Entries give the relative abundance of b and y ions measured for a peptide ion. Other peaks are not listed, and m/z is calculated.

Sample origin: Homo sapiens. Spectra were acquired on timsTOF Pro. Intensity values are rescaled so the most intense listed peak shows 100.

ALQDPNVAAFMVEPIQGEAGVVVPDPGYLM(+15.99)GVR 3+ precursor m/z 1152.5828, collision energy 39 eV
313.187, 19 b3
428.214, 39 b4
454.737, 53 y8++
560.776, 64 y10++
610.311, 44 y11++
639.310, 54 b6
659.845, 47 y12++
738.378, 39 b7
754.392, 26 y6
773.408, 56 y15++
809.415, 44 b8
811.413, 20 y7
866.440, 31 y17++
880.452, 30 b9
908.466, 30 y8
1027.521, 22 b10
1035.538, 30 y20++
1100.059, 30 y21++
1120.546, 100 y10
1158.561, 23 b11
1215.114, 19 y23++
1219.614, 33 y11
1257.630, 58 b12
1288.648, 22 y24++
1318.682, 34 y12
1386.672, 33 b13
1474.772, 14 y14

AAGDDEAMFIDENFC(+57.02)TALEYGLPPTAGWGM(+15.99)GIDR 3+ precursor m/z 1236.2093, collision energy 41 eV
430.157, 34 b5
559.199, 19 b6
607.287, 41 y5
630.237, 26 b7
637.303, 98 y12++
664.308, 48 y6
693.845, 100 y13++
722.356, 42 y14++
761.277, 26 b8
850.388, 30 y7
868.409, 28 y16++
907.409, 15 y8
908.345, 22 b9
1021.430, 36 b10
1091.009, 31 y20++
1136.456, 15 b11
1164.543, 25 y21++
1176.547, 6 y11
1221.564, 28 y22++
1273.599, 46 y12
1386.683, 49 y13

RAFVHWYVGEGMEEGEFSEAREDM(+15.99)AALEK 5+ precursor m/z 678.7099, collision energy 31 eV
389.239, 65 y3
474.282, 43 b4
480.746, 64 b7++
530.280, 55 b8++
531.314, 42 y5
558.791, 42 b9++
575.282, 62 y10++
611.341, 28 b5
623.312, 32 b10++
639.803, 79 y11++
651.823, 100 b11++
683.319, 61 y12++
717.343, 37 b12++
756.854, 60 y13++
781.864, 57 b13++
797.421, 52 b6
821.375, 46 y14++
846.385, 36 b14++
849.886, 50 y15++
874.896, 29 b15++
914.407, 77 y16++
922.419, 13 y8
978.928, 31 y17++

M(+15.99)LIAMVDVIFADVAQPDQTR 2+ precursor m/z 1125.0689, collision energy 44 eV
261.127, 100 b2
276.167, 54 y2
374.211, 38 b3
404.225, 42 y3
445.248, 55 b4
519.252, 84 y4
576.288, 50 b5
616.305, 51 y5
675.357, 27 b6
744.363, 56 y6
790.384, 24 b7
815.401, 54 y7
889.452, 67 b8
914.469, 35 y8
1002.536, 40 b9
1029.496, 28 y9
1100.533, 15 y10
1149.605, 31 b10
1220.642, 41 b11
1247.601, 27 y11
1505.774, 35 b14
1574.781, 34 y14

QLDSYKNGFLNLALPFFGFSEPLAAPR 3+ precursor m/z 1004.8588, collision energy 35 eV
242.150, 70 b2
343.209, 87 y3
607.272, 31 b5
624.383, 100 y6
718.372, 91 y13++
732.878, 64 b13++
789.420, 61 b14++
840.457, 43 y8
906.432, 43 b8
1044.547, 65 y10
1166.584, 74 b10
1464.748, 17 b13

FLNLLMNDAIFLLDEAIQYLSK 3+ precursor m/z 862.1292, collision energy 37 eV
347.229, 66 y3
375.203, 66 b3
488.287, 45 b4
510.292, 75 y4
533.774, 78 y9++
590.316, 54 y10++
601.371, 49 b5
638.351, 64 y5
646.858, 100 y11++
720.393, 60 y12++
732.411, 51 b6
751.435, 50 y6
822.472, 59 y7
951.515, 22 y8
961.481, 38 b8
1032.518, 53 b9
1066.542, 41 y9
1145.602, 62 b10
1179.626, 54 y10
1292.671, 36 b11

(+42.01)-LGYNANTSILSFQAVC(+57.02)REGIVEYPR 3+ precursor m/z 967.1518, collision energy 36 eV
833.452, 95 y7
863.389, 77 b8
962.491, 82 y16++
1019.033, 58 y17++
1034.002, 100 b18++
1176.589, 43 b11

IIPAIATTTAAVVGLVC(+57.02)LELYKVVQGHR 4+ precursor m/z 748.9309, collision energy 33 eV
227.175, 48 b2
497.258, 52 y4
550.322, 100 y9++
596.326, 65 y5
614.844, 74 y10++
751.401, 77 y12++
800.935, 71 y13++
857.477, 73 y14++
885.988, 50 y15++
935.522, 58 y16++
953.567, 40 b10
985.056, 67 y17++
1020.575, 41 y18++
1056.093, 77 y19++
1228.680, 41 y10

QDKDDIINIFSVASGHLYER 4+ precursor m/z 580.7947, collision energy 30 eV
244.093, 77 b2
387.698, 96 y6++
466.733, 69 y8++
467.225, 73 y3
487.215, 44 b4
516.267, 76 y9++
559.783, 96 y10++
580.309, 25 y4
602.242, 28 b5
633.317, 99 y11++
645.322, 51 b11++
689.859, 51 y12++
715.326, 48 b6
717.368, 42 y5
746.881, 65 y13++
774.389, 54 y6
828.410, 47 b7
861.421, 100 y7
932.458, 67 y8
942.453, 28 b8
1031.527, 54 y9
1118.559, 7 y10

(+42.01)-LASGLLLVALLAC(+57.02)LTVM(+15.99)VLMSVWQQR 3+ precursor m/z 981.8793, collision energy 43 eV
431.236, 100 y3
484.277, 86 b5
597.361, 54 b6
617.315, 56 y4
647.326, 76 y10++
710.445, 19 b7
716.384, 58 y5
803.416, 90 y6
1230.681, 59 y21++